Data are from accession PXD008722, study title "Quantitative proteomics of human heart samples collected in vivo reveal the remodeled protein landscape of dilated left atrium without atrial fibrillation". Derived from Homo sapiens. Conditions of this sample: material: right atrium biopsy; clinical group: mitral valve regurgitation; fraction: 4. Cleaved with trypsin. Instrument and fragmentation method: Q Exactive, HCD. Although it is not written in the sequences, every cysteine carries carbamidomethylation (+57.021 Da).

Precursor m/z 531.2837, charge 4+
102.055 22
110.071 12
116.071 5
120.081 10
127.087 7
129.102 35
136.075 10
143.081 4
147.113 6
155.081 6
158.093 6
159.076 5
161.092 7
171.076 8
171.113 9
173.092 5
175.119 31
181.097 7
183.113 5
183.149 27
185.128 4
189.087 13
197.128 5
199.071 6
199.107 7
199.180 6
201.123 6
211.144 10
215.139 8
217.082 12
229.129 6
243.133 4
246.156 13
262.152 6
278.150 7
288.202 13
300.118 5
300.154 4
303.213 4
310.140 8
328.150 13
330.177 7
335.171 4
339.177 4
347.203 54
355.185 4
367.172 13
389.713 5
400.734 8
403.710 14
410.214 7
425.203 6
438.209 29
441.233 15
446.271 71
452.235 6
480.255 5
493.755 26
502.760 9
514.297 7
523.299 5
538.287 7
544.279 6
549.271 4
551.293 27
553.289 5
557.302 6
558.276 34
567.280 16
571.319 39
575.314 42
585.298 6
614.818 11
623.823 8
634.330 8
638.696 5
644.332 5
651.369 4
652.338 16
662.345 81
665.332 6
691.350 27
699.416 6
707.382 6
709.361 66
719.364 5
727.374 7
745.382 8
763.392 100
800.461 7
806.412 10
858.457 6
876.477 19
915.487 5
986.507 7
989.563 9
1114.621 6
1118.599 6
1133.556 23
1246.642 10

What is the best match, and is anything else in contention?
{"ASAHAITGPPTELITSEVTAR": "almost certain, 99%"}

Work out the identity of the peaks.
175.119 y1; 246.156 y2; 347.203 y3; 446.271 y4; 575.314 y5; 662.345 y6; 763.392 y7; 876.477 y8; 989.563 y9; 1118.599 y10; 707.382 y13(2+); 159.076 b2; 367.172 b4; 438.209 b5; 551.293 b6; 652.338 b7; 709.361 b8; 355.185 b8(2+); 806.412 b9; 403.710 b9(2+); 452.235 b10(2+); 502.760 b11(2+); 1133.556 b12; 567.280 b12(2+); 1246.642 b13; 623.823 b13(2+); 158.093 y1-NH3; 229.129 y2-NH3; 330.177 y3-NH3; 557.302 y5-H2O; 644.332 y6-H2O; 745.382 y7-H2O; 727.374 y14-NH3(2+); 634.330 b7-H2O; 691.350 b8-H2O; 986.507 b11-H2O; 493.755 b11-H2O(2+); 558.276 b12-H2O(2+); 614.818 b13-H2O(2+); 339.177 a4; 410.214 a5; 523.299 a6; 127.087 internal-GP-CO; 155.081 internal-GP; 161.092 internal-TS-CO; 171.076 internal-TS-H2O; 171.113 internal-PT-CO; 173.092 internal-TA; 181.097 internal-PT-H2O; 183.113 internal-VT-H2O; 185.128 internal-AI; 189.087 internal-TS; 197.128 internal-IT-H2O; 199.071 internal-SE-H2O; 199.107 internal-PT; 201.123 internal-VT; 215.139 internal-IT; 217.082 internal-SE; 243.133 internal-EL; 310.140 internal-PTE-H2O; 328.150 internal-PTE; 425.203 internal-PPTE; 441.233 internal-PTEL; 538.287 internal-PPTEL; 651.369 internal-PPTELI; 102.055 Imm-E; 110.071 Imm-H

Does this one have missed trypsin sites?
No missed sites.

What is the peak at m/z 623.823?
m/z 623.823, ion b13(2+), the first 13 residues (ASAHAITGPPTEL), charge 2+.